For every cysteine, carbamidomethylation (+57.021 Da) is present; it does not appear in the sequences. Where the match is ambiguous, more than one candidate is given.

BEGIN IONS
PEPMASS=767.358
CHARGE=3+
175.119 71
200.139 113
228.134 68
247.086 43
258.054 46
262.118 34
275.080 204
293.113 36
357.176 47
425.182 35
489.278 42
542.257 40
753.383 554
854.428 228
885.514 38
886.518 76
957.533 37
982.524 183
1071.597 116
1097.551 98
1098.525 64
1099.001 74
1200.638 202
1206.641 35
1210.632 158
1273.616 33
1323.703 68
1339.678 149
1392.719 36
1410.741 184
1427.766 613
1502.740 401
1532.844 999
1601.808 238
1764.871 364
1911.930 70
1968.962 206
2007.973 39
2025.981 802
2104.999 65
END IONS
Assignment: NCGGFYVYELDKTPACHLR
Probability correct: 0.99
Molecular formula: C101H150N28O30S2; Calculated monoisotopic mass: 2299.0514 Da; Cleavages seen: 13 of 18; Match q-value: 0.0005; From protein: UMOD/GP2/OIT3-like D8C domain-containing protein (NEMVEDRAFT_v1g242253, A7S1S9)
Assignments:
ion	m/z
y1	175.119
a2	247.086
b2-NH3	258.054
GGF internal	262.118
b2	275.080
YE internal	293.113
GGFY internal	425.182
y6	753.383
y7	854.428
y8	982.524
y9	1097.551
y10	1210.632
y11	1339.678
y12	1502.740
y13	1601.808
y14	1764.871
y15	1911.930
y16	1968.962
y17-H2O	2007.973
y17	2025.981

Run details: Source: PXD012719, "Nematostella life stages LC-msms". The sample was obtained from Nematostella vectensis. The protein sample was treated with trypsin for digestion. What were the spectra measured on? Q Exactive. Note that fragments of known charge are reported as if singly charged.